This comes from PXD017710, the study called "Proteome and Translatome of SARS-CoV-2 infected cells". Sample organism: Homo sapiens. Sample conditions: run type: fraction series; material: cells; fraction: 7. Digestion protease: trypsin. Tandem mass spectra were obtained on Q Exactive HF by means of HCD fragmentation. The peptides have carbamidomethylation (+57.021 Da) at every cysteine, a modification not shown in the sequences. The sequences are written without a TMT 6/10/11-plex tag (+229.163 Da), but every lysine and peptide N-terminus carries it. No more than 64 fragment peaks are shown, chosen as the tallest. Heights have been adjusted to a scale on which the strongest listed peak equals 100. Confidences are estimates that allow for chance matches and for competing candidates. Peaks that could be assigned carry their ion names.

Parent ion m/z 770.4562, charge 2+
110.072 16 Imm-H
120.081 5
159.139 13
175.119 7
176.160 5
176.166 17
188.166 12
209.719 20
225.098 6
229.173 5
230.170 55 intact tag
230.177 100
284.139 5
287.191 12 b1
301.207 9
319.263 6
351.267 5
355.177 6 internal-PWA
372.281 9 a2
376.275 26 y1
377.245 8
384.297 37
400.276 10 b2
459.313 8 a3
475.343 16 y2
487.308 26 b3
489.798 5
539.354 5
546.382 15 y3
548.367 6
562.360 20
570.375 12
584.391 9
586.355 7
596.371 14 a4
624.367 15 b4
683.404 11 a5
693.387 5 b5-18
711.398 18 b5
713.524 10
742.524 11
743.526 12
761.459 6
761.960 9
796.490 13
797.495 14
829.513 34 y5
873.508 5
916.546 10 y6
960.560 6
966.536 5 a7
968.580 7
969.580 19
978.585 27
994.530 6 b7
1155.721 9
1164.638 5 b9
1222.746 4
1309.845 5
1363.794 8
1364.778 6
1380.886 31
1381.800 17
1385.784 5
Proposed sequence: GLSHSPWAVK
P(correct): 0.99
Molecular formula: C66[13C]8H116N16[15N]2O17; Precursor error: +0.2 ppm; Source protein: Lymphokine-activated killer T-cell-originated protein kinase (PBK, Q96KB5); Protein positions: 55-64; Taxon: Homo sapiens; Order not fixed by the main ion series: P6-W7